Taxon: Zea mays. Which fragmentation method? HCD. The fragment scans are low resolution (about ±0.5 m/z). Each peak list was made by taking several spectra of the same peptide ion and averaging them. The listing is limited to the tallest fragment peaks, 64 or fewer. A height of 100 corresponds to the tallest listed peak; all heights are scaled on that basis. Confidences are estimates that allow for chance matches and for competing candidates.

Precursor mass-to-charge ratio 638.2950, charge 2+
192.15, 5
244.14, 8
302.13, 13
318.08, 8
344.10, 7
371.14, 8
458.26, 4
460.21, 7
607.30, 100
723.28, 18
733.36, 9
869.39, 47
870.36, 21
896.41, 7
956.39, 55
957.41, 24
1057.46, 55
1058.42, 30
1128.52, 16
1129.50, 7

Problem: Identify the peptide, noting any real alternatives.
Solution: FATSFDMPGFR (almost certain)

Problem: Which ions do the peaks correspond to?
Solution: 607.30 [y5] | 869.39 [y7] | 956.39 [y8] | 1057.46 [y9] | 1128.52 [y10] | 458.26 [y4-H2O] | 302.13 [b3-H2O] | 870.36 [y7 isotope] | 957.41 [y8 isotope] | 1058.42 [y9 isotope] | 1129.50 [y10 isotope]

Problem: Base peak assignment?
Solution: That peak, m/z 607.30, is y5: the last 5 residues (MPGFR), charge 1+.

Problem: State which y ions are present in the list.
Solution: y5, y7, y8, y9 and y10.